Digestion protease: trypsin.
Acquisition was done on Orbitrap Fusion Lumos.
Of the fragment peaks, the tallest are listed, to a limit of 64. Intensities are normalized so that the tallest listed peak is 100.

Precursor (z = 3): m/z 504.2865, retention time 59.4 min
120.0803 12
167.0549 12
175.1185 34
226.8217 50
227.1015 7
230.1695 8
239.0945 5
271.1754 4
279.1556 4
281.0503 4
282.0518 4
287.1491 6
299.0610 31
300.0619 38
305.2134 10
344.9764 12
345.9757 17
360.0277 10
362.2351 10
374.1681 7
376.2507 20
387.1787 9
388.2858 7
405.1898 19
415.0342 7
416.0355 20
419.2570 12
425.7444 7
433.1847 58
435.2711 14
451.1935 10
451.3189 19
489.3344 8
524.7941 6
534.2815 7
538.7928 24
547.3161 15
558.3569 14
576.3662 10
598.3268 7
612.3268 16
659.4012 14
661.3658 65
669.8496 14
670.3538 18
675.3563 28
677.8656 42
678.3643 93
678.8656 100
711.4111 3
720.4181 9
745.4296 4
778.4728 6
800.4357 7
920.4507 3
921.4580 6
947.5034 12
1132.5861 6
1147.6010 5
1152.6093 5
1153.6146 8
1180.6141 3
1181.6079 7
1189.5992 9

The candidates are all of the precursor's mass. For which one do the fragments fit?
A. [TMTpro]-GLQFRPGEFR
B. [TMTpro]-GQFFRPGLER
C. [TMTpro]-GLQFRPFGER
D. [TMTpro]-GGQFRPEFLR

(D)

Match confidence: 99%
Annotation: 120.0803 [Imm-F], 175.1185 [y1], 271.1754 [y2-NH3], 305.2134 [cleaved tag], 362.2351 [b1], 374.1681 [internal PEF], 419.2570 [b2], 425.7444 [b5++], 435.2711 [y3], 538.7928 [b7++], 547.3161 [b3], 612.3268 [b8++], 661.3658 [y5], 800.4357 [y6-NH3], 947.5034 [y7-NH3], 1132.5861 [y9-NH3]